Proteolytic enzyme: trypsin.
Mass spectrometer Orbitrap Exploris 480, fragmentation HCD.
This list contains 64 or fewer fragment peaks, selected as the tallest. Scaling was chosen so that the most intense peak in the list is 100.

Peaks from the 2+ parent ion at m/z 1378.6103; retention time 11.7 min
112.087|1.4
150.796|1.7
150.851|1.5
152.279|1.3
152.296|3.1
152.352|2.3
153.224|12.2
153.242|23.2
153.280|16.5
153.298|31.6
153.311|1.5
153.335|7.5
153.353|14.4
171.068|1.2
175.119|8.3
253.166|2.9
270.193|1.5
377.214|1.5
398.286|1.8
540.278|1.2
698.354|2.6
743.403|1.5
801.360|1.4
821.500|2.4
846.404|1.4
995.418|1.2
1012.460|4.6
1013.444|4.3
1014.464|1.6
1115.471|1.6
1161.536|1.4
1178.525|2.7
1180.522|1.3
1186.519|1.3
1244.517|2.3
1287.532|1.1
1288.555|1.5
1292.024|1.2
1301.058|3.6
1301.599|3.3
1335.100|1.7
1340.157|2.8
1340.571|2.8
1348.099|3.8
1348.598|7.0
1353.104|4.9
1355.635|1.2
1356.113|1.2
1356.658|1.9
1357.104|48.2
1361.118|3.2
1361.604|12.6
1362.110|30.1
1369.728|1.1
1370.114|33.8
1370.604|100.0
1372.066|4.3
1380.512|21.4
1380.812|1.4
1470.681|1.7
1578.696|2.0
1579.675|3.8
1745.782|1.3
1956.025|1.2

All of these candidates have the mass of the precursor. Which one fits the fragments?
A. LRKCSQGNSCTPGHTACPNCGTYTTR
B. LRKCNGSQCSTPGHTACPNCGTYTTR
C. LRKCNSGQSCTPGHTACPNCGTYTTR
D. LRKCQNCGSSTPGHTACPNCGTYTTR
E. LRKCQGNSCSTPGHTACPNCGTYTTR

Answer D: LRKCQNCGSSTPGHTACPNCGTYTTR.

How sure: confident, 99%
Identified fragments:
112.087 → Imm-R-NH3
175.119 → y1
253.166 → b2-NH3
270.193 → b2
377.214 → y3
398.286 → b3
540.278 → y4
698.354 → y6
743.403 → b6
801.360 → y7
846.404 → b7
995.418 → y9-NH3
1012.460 → y9
1115.471 → y10
1161.536 → b11-NH3
1178.525 → b11
1186.519 → y11
1287.532 → y12
1370.114 → precursor-NH3++
1370.604 → precursor-NH3++ M+1
1578.696 → y15